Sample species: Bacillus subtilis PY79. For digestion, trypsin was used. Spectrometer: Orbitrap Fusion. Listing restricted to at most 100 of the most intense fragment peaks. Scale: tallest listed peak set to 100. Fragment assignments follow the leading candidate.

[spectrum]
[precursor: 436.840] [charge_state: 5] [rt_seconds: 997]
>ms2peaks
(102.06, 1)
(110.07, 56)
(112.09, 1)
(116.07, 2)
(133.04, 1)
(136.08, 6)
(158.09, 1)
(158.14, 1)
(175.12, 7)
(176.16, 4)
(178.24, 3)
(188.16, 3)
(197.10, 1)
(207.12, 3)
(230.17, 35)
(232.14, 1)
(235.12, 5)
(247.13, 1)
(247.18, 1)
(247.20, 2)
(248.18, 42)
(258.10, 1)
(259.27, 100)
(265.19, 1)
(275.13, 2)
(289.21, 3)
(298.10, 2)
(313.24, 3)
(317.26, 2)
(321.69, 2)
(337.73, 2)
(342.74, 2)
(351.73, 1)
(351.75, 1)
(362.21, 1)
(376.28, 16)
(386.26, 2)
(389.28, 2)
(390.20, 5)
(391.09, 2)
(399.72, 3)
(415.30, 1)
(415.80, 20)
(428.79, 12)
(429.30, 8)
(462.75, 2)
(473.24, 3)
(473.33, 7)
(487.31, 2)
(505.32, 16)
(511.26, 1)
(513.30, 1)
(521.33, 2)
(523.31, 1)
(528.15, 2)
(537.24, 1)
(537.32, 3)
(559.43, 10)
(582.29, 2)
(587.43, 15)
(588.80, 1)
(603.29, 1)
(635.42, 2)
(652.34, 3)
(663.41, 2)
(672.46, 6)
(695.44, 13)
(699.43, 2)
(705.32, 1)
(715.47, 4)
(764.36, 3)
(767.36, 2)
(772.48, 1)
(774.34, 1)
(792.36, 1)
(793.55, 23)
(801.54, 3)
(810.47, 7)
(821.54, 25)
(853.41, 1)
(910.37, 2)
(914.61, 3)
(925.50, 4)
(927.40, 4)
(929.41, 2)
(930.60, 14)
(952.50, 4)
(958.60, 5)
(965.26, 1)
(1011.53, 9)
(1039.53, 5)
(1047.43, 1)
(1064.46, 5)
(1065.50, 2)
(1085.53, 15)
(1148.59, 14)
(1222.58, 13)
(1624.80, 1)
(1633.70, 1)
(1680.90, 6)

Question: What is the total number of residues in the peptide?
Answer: Length: 11 residues.

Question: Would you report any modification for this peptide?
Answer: Yes, namely a TMT 6/10/11-plex tag on the N-terminus, a TMT 6/10/11-plex tag on K1, carbamidomethylation on C6 and a TMT 6/10/11-plex tag on K10.

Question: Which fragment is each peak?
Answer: imm(H) at 110.07 | imm(R-NH3) at 112.09 | imm(C(cam)) at 133.04 | imm(Y) at 136.08 | y1-NH3 at 158.09 | y1 at 175.12 | intact tag at 230.17 | b2 2+ at 342.74 | int C(cam)DD at 391.09 | int HC(cam)DD at 528.15 | a1 at 559.43 | b1 at 587.43 | y7-NH3 2+ at 603.29 | y3 at 695.44 | a3 at 793.55 | y4 at 810.47 | b3 at 821.54 | y5 at 925.50 | a4 at 930.60 | b4 at 958.60 | y6 at 1085.53 | y7 at 1222.58

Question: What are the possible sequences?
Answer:
- (tmt)-K(tmt)PHHHC(cam)DDYK(tmt)R: high

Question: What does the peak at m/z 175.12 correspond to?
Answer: The ion observed at m/z 175.12 is y1. It represents the last residue (R), charge 1+.

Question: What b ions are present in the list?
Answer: b1, b2, b3 and b4.